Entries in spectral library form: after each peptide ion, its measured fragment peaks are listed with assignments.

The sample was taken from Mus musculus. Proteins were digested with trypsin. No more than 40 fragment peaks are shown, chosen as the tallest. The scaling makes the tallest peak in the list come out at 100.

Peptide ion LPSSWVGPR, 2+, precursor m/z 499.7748
<peaks>
110.072 , 16
120.081 , 30
129.102 , 19 [internal VG-CO]
130.086 , 7
136.076 , 8
147.113 , 10
157.097 , 10 [internal VG]
158.092 , 6 [y1-NH3]
159.092 , 8 [W immonium]
167.081 , 7 [internal PS-H2O]
169.133 , 10
175.119 , 24 [y1]
183.149 , 19 [a2]
185.092 , 34 [internal PS]
187.107 , 7
197.127 , 6
211.144 , 12 [b2]
213.087 , 34
272.171 , 5 [y2]
312.159 , 6
329.192 , 26 [y3]
338.182 , 85
360.156 , 6
394.213 , 6
394.716 , 9
428.262 , 18 [y4]
443.232 , 77 [y8²⁺]
450.198 , 43
540.241 , 16
562.213 , 15
614.341 , 20 [y5]
650.358 , 9
687.309 , 57
701.371 , 44 [y6]
770.387 , 7 [y7-H2O]
788.405 , 100 [y7]
798.388 , 6
802.335 , 75
885.459 , 46 [y8]
899.386 , 31
</peaks>
Confidence: 99%

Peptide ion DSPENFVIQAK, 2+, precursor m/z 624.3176
<peaks>
101.072 , 20 [Q immonium]
117.102 , 32
129.102 , 46 [y1-H2O]
130.086 , 16 [y1-NH3]
133.043 , 16
136.076 , 28
144.081 , 37
147.112 , 27 [y1]
171.091 , 15
175.071 , 32 [a2]
175.118 , 16
199.107 , 46 [internal PE-CO]
203.065 , 13 [b2]
204.134 , 22
218.150 , 31 [y2]
227.102 , 51 [internal PE]
232.110 , 15
260.106 , 29
328.197 , 15 [y3-H2O]
329.180 , 25 [y3-NH3]
341.143 , 28 [internal PEN]
346.208 , 27 [y3]
361.186 , 13 [internal NFV]
432.242 , 13
459.293 , 46 [y4]
488.211 , 13 [internal PENF]
514.773 , 16 [y9-NH3²⁺]
523.287 , 100 [y9²⁺]
546.289 , 28
558.370 , 33
587.281 , 16 [internal PENFV]
659.372 , 23
705.425 , 32 [y6]
819.471 , 74 [y7]
859.486 , 31
871.422 , 13
948.514 , 50 [y8]
970.517 , 17
1020.522 , 13
1045.570 , 28 [y9]
</peaks>
Confidence: 99%

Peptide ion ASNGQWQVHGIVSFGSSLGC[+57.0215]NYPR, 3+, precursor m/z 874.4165
<peaks>
110.071 , 8 [H immonium]
120.081 , 31 [F immonium]
129.102 , 7
131.081 , 8 [a2]
136.075 , 6 [Y immonium]
159.076 , 10 [b2]
159.091 , 11 [W immonium]
175.118 , 9 [y1]
207.113 , 10 [internal SF-CO]
235.106 , 7 [internal SF]
272.171 , 24 [y2]
300.128 , 8 [internal NGQ]
330.139 , 11 [b4]
407.239 , 8 [internal VHGI]
435.233 , 8 [y3]
441.173 , 6 [b5-NH3]
458.199 , 7 [b5]
524.734 , 7 [b10-NH3²⁺]
549.275 , 10 [y4]
567.281 , 12
575.788 , 13
674.330 , 6 [b13-NH3²⁺]
709.309 , 16 [y5]
721.375 , 7
766.328 , 100 [y6]
820.440 , 7
879.412 , 34 [y7]
966.443 , 27 [y8]
967.432 , 9
969.072 , 7
1053.474 , 26 [y9]
1065.491 , 10 [b10]
1082.515 , 8 [y19²⁺]
1110.499 , 74 [y10]
1178.566 , 15 [b11]
1257.561 , 22 [y11]
1277.646 , 11 [b12]
1344.601 , 43 [y12]
1443.662 , 20 [y13]
1613.793 , 11
</peaks>
Confidence: 99%